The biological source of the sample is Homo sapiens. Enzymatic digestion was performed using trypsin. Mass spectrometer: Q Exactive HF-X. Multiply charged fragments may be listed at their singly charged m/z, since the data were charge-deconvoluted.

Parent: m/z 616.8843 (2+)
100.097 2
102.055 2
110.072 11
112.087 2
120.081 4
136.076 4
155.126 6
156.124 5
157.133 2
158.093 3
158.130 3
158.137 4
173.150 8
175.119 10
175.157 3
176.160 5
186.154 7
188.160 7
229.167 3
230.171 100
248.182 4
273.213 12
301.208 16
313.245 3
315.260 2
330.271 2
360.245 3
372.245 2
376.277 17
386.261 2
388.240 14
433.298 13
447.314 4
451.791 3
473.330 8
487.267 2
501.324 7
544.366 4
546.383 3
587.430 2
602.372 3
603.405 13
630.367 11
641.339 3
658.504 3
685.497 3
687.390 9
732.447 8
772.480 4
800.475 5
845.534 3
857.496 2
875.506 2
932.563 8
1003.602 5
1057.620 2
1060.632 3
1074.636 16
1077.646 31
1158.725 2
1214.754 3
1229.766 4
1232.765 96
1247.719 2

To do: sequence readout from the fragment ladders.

The precursor appears at m/z 616.8843 with charge 2+; its neutral mass is 1231.754 Da.

y-ion ladder, read starting at the C-terminus, from H2O plus a proton (19.018):
y1 376.277: +357.259 = K(+229.16)
y2 433.298: +57.021 = G
y3 546.383: +113.085 = L/I
y4 603.405: +57.022 = G
y5 732.447: +129.042 = E
y6 845.534: +113.087 = L/I
y7 932.563: +87.029 = S
How far from the last y ion to MH+? 300.20 = A with the terminal +229.16

b ladder (N-terminus first), start = proton (1.007):
b1 301.208: +300.201 = A with the terminal +229.16
b2 388.240: +87.032 = S
b3 501.324: +113.084 = L/I
b4 630.367: +129.043 = E
b5 687.390: +57.023 = G
b6 800.475: +113.085 = L/I
b7 857.496: +57.021 = G
Spacing between the final b ion and MH+ minus water: 357.25 = K(+229.16)

The matching peptide is (tmt)-ASIEGLGK(tmt); 1231.754 Da is its calculated mass. The steps do not tell L from I, so the letters chosen there are not shown by the ladders.

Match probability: 99%
Peaks accounted for:
376.277  y1
433.298  y2
546.383  y3
603.405  y4
732.447  y5
845.534  y6
932.563  y7
301.208  b1
388.240  b2
501.324  b3
630.367  b4
687.390  b5
800.475  b6
857.496  b7
273.213  a1
360.245  a2
473.330  a3
602.372  a4
772.480  a6
1232.765  precursor
102.055  E immonium
230.171  cleaved tag